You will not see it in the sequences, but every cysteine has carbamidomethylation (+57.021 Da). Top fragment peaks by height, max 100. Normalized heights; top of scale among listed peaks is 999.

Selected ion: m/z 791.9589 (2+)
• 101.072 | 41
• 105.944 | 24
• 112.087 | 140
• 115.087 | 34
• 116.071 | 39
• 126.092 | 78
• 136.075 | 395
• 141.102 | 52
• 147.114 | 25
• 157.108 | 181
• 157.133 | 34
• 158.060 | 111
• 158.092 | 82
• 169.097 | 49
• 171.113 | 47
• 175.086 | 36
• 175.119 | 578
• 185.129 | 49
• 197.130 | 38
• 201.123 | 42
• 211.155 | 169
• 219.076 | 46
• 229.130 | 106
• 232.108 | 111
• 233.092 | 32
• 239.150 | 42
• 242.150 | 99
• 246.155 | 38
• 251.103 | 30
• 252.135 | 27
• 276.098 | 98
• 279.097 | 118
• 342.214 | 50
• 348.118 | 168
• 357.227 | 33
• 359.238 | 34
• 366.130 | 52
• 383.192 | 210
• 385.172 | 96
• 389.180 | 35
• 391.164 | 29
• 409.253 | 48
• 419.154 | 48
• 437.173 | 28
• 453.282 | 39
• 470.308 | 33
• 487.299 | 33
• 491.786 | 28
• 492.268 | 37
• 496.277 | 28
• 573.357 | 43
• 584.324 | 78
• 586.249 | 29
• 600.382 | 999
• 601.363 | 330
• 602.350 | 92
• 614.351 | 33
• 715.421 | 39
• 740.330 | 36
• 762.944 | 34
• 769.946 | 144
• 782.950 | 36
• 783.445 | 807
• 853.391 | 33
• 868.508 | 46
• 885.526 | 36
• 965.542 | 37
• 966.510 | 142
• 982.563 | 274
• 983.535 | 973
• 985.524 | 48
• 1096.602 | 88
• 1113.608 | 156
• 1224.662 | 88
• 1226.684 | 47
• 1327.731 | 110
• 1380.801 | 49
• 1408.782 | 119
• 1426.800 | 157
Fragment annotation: 175.12 is y(1) | 246.16 is y(2) | 359.24 is y(3) | 487.30 is y(4) | 600.38 is y(5) | 715.42 is y(6) | 885.53 is y(7) | 982.56 is y(8) | 491.79 is y(8)(2+) | 1113.61 is y(9) | 1226.68 is y(10) | 1327.73 is y(11) | 1426.80 is y(12) | 357.23 is b(3) | 470.31 is b(4) | 868.51 is b(7) | 983.54 is b(8) | 492.27 is b(8)(2+) | 1096.60 is b(9) | 1224.66 is b(10) | 1408.78 is b(12) | 157.11 is y(1)-18 | 158.09 is y(1)-17 | 229.13 is y(2)-17 | 342.21 is y(3)-17 | 239.15 is b(2)-17 | 453.28 is b(4)-17 | 584.32 is b(5)-17 | 966.51 is b(8)-17 | 1380.80 is a(12) | 782.95 is precursor-18(2+) | 783.45 is precursor-17(2+) | 157.13 is int(LA-28) | 185.13 is int(LA) | 201.12 is int(VT) | 242.15 is int(IQ) | 383.19 is int(PK[Acetyl]D) | 496.28 is int(PK[Acetyl]DI) | 101.07 is Q immonium | 112.09 is R-17 immonium | 126.09 is K(ac)-17 immonium
Proposed peptide: RVTIMPK[Acetyl]DIQLAR - very likely
Mods: acetylation on K7; Elemental formula: C69H123N21O19S; Monoisotopic mass: 1581.9025 Da; Error: +0.5 ppm; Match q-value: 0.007; Measured neutral mass: 1581.903 Da; Residues the ladder does not order: none

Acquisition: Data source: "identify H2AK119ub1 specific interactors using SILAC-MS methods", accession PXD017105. Species: Homo sapiens. The sample: strain: HEK293T; material: nuclear extract pull-down; extract: mononucleosome pull-down, in-gel digest; bait: H2AK119ub1 mononucleosome and unmodified H2A mononucleosome mixed. Protease used: trypsin. The instrument was Q Exactive, and the fragmentation method was HCD.